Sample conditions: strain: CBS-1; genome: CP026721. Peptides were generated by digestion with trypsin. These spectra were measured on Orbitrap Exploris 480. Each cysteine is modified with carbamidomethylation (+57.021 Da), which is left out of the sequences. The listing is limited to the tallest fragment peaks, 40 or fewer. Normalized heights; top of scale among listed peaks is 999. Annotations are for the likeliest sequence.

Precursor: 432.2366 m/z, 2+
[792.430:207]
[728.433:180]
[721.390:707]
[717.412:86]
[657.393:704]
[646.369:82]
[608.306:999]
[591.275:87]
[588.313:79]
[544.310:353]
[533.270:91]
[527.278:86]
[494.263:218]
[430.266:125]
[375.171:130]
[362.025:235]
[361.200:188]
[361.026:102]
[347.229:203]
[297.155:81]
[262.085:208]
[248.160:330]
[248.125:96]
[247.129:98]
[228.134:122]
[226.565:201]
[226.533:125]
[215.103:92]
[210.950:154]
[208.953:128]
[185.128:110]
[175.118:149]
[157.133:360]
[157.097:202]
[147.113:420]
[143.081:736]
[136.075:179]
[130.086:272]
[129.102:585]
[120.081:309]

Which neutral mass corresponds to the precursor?
In daltons, 862.459, from (m/z − 1.00728) × 2.

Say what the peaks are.
129.102 y1-H2O; 130.086 y1-NH3; 143.081 b2; 147.113 y1; 157.133 int AL-CO; 185.128 int AL; 228.134 int LN; 248.160 y2; 262.085 int NM[+15.9949]; 347.229 y3; 361.200 y6++; 375.171 int LNM[+15.9949]; 430.266 y4-CH4SO; 494.263 y4; 544.310 y5-CH4SO; 591.275 y5-NH3; 608.306 y5; 657.393 y6-CH4SO; 721.390 y6; 728.433 y7-CH4SO; 792.430 y7

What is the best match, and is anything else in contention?
- AALNM[+15.9949]VTK (confidence 99%)